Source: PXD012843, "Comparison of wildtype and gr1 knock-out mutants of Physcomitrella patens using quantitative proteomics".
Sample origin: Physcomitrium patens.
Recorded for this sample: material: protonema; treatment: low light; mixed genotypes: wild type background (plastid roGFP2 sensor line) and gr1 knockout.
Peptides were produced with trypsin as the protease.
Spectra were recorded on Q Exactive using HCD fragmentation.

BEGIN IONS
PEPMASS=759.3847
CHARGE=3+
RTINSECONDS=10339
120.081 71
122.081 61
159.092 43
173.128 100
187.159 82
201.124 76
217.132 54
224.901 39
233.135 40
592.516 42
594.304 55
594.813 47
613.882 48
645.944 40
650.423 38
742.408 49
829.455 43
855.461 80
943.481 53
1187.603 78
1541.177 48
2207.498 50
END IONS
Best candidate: TVVADNWFGVPFNSPNDAVVK
Certainty: fairly confident
Also possible: none found
Modified residues: none
Elemental formula: C105H154N26O31
Error: +2.2 ppm
Matched intensity: 42%
Cleavages seen: 5 of 20
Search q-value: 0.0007
Explained peaks:
- 173.128: y3²⁺ +VVK
- 742.408: y7
- 943.481: y9 +NS
- 1187.603: y11 +PF
- 594.304: y11²⁺
- 201.124: b2 +TV
- 120.081: F immonium
- 159.092: W immonium